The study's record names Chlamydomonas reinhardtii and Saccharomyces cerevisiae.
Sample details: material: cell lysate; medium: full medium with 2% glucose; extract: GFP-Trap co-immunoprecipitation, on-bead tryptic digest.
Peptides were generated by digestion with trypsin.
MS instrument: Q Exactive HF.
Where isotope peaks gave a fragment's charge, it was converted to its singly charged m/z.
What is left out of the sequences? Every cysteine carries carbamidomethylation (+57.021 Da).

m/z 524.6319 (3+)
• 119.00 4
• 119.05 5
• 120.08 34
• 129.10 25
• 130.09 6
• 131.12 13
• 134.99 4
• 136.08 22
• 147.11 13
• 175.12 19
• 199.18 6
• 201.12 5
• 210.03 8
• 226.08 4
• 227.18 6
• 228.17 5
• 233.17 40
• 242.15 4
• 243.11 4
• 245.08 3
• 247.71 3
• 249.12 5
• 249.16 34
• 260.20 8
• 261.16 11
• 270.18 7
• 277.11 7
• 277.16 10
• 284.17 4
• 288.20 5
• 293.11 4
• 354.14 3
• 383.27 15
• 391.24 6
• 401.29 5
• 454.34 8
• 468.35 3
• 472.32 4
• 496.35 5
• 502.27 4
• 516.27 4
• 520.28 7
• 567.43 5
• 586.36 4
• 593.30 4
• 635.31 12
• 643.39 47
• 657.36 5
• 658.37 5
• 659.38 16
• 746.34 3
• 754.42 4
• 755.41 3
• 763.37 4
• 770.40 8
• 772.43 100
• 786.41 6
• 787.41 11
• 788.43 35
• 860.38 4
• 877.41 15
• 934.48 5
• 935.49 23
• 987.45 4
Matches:
1. VKLLIQNQDEMIK [0.30]
2. VKLLIQNQDEMLK [0.30]
3. VKILIQNQDEMIK [0.30]
Observed mass: 1570.874 Da
Peak labels under the best match: 129.10 -> y1-H2O; 877.41 -> y7; 147.11 -> y1; 635.31 -> y5; 260.20 -> y2; 454.34 -> b4; 520.28 -> y4; 391.24 -> y3; 130.09 -> y1-NH3; 567.43 -> b5; 228.17 -> b2; 860.38 -> y7-NH3; 987.45 -> y8-H2O; 502.27 -> y4-H2O; 763.37 -> y6; 746.34 -> y6-NH3